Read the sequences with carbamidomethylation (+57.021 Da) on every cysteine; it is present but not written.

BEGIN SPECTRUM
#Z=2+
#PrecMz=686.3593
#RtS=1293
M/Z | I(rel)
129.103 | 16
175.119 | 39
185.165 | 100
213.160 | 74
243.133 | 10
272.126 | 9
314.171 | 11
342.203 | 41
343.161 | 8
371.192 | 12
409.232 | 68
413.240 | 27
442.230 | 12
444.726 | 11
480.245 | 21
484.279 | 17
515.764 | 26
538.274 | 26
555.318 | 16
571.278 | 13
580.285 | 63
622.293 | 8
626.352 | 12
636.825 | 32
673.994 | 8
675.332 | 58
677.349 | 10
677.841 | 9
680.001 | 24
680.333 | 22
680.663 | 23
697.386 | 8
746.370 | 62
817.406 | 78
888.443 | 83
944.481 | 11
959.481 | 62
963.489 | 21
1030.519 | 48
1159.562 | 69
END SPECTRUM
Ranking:
1. VIEAAAAAHEPHR (prob. 0.99)
PTMs: none
Chemical formula: C59H94N20O18
Calculated monoisotopic mass: 1370.7055 Da
Precursor mass error: -1.1 ppm
Intensity explained: 89%
Cleavages seen: 11 of 12
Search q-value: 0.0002
From protein: Arginine--tRNA ligase (argS, A0ABX6EDL2)
Protein positions: 515-527
Order taken from the database: P11-H12
Fragment ions: 175.119 [y1] | 409.232 [y3] | 538.274 [y4] | 675.332 [y5] | 746.370 [y6] | 817.406 [y7] | 888.443 [y8] | 444.726 [y8^2] | 959.481 [y9] | 480.245 [y9^2] | 1030.519 [y10] | 515.764 [y10^2] | 1159.562 [y11] | 580.285 [y11^2] | 636.825 [y12^2] | 213.160 [b2] | 342.203 [b3] | 413.240 [b4] | 484.279 [b5] | 555.318 [b6] | 626.352 [b7] | 697.386 [b8] | 963.489 [b10] | 571.278 [y11-H2O^2] | 185.165 [a2] | 677.349 [p-H2O^2] | 677.841 [p-NH3^2] | 243.133 [int IE] | 272.126 [int EAA] | 314.171 [int IEA] | 343.161 [int EAAA]

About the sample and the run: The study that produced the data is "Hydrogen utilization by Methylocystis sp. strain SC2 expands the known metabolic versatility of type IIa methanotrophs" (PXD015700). The sample was taken from Methylocystis hydrogenophila. The sample: strain: SC2; material: cells. Enzyme used for proteolysis: trypsin. Source instrument: Q Exactive.